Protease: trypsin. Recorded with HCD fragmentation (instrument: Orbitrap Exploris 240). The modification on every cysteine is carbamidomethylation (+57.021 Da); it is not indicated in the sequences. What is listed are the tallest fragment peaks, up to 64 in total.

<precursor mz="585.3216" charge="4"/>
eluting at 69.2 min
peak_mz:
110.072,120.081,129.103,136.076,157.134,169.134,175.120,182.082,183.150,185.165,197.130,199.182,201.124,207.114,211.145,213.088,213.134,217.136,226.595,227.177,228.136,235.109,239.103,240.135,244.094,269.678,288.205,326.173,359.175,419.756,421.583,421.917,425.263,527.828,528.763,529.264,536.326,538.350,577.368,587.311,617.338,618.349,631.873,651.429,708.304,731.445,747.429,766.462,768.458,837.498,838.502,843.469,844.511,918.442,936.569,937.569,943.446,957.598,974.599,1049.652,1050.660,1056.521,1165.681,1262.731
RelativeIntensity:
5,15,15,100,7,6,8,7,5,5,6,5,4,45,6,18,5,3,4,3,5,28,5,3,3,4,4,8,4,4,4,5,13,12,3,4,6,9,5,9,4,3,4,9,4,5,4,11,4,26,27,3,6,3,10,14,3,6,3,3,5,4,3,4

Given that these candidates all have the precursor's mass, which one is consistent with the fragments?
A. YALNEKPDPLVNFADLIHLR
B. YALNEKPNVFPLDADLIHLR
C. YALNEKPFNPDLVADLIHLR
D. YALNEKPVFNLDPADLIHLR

Candidate C: YALNEKPFNPDLVADLIHLR.

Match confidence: almost certain
Marked peaks: 136.08: Imm-Y | 207.11: a2 | 235.11: b2 | 838.50: y7 iso1 | 837.50: y7 | 213.09: int PD | 120.08: Imm-F | 425.26: y3 | 766.46: y6 | 936.57: y8 | 538.35: y4 | 651.43: y5 | 326.17: int PDL | 175.12: y1 | 228.14: int LN | 213.13: y3++ | 199.18: int LI-CO | 110.07: Imm-H | 288.21: y2 | 269.68: y4++ | 359.18: int PFN | 244.09: int NE | 1049.65: y9 | 227.18: int LI